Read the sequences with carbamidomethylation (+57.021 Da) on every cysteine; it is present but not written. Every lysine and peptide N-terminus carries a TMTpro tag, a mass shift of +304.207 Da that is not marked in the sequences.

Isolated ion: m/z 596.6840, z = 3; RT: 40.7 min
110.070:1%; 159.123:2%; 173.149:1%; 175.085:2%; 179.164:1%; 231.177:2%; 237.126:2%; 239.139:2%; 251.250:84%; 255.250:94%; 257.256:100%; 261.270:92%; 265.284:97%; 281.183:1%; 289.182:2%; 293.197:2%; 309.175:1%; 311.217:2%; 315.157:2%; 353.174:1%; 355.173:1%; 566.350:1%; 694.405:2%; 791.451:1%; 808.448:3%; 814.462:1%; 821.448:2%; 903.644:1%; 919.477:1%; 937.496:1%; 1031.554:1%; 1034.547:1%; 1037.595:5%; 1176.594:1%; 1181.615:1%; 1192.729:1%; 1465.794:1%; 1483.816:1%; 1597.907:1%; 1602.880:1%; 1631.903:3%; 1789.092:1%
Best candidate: NKENQDK
Assignment confidence: 90%
Mods: only the fixed ones
Molecular formula: C58[13C]21H133N15[15N]6O24
Share of listed intensity explained: 2%
Bond coverage: 4 of 6
Observed mass: 1787.030 Da
Residues the ladder does not order: N1-K2, D6-K7
Fragment matches: 566.350: y2, 694.405: y3, 808.448: y4, 937.496: y5, 919.477: y5-18

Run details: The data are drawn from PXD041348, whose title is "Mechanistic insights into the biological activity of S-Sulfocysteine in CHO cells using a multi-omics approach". The sample was prepared from Cricetulus griseus. The sample: run type: fraction series; strain: CHO-K1 GS; material: cells; extract: tryptic peptides, high pH reversed-phase fraction; fraction: fraction 3. Digest: trypsin. The mass spectrometer was timsTOF Pro.